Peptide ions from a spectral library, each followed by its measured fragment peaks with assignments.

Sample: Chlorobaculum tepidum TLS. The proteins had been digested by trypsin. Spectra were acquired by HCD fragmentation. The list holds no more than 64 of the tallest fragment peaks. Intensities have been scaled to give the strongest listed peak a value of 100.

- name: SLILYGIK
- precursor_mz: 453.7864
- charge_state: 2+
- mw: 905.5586
  181.097 (4)
  183.113 (2) = b2-H2O+
  183.149 (3)
  185.092 (2)
  197.128 (3)
  198.086 (2)
  199.108 (2)
  199.180 (27) = internal LI-CO
  200.139 (2)
  201.086 (6)
  201.123 (58) = b2+
  204.238 (2)
  213.087 (9)
  217.134 (3)
  219.150 (2)
  221.092 (6) = internal YG
  227.103 (2)
  227.175 (21) = internal LI
  228.134 (3)
  231.112 (2)
  237.124 (2)
  240.134 (4)
  242.186 (4) = y2-H2O+
  244.166 (3)
  249.123 (5)
  249.160 (8) = internal LY-CO
  251.102 (3)
  260.197 (14) = y2+
  269.186 (3)
  277.154 (9) = internal LY
  284.196 (3)
  295.238 (3)
  296.124 (6)
  296.196 (3) = b3-H2O+
  306.182 (4)
  314.207 (5) = b3+
  317.218 (42) = y3+
  324.119 (4)
  334.176 (40) = internal LYG
  345.218 (3) = y6-NH3++
  367.162 (3)
  372.202 (2)
  390.239 (3) = internal ILY
  419.265 (14)
  423.172 (2)
  435.195 (2)
  437.213 (3)
  447.260 (26) = internal ILYG
  462.216 (3)
  462.274 (2) = y4-H2O+
  480.282 (72) = y4+
  532.348 (4)
  547.335 (3)
  548.341 (3)
  550.077 (2)
  558.328 (3)
  560.347 (4)
  593.366 (71) = y5+
  644.369 (3)
  706.449 (100) = y6+
  711.402 (3)
  811.443 (4)
  812.449 (12)
  910.516 (3)
END
Chance of being right: 0.99